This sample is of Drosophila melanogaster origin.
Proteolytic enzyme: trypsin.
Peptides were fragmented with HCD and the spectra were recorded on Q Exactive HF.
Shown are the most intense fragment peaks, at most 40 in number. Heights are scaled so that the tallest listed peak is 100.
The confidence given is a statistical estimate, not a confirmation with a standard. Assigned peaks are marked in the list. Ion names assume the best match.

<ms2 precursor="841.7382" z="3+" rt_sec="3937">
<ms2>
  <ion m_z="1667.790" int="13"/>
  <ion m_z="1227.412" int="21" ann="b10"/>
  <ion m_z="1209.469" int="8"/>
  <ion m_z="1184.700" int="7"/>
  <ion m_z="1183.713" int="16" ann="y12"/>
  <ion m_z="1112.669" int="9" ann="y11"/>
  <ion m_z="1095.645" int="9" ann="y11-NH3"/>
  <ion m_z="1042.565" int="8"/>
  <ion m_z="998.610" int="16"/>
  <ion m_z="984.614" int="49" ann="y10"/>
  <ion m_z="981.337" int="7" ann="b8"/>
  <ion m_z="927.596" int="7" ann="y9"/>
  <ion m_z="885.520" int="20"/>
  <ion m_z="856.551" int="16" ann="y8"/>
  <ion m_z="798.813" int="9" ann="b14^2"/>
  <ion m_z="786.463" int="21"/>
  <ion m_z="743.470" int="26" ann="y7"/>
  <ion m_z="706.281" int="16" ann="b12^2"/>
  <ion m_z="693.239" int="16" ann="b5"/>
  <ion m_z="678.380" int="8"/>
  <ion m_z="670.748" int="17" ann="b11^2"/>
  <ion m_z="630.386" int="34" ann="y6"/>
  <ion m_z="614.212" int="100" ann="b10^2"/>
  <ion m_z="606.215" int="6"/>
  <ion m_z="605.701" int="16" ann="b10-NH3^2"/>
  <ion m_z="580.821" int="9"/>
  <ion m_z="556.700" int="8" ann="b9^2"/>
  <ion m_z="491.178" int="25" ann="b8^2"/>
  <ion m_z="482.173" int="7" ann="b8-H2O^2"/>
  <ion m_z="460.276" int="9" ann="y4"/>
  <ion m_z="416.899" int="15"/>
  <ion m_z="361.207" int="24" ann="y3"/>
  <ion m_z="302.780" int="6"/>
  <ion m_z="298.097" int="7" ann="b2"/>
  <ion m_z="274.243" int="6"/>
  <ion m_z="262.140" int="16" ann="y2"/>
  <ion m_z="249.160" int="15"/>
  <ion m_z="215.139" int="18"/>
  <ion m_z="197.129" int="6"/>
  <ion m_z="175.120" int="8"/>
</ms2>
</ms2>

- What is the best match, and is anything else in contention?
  {"HC(+57.02)HEESSNMDLAQGALLGLVVDK": "very strong"}

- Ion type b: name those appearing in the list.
  b2, b5, b8, b9, b10, b11, b12 and b14.

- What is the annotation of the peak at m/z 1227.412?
  The ion b10 accounts for m/z 1227.412: the first 10 residues (HCHEESSNMD), charge 1+.

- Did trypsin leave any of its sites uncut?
  Count: 0.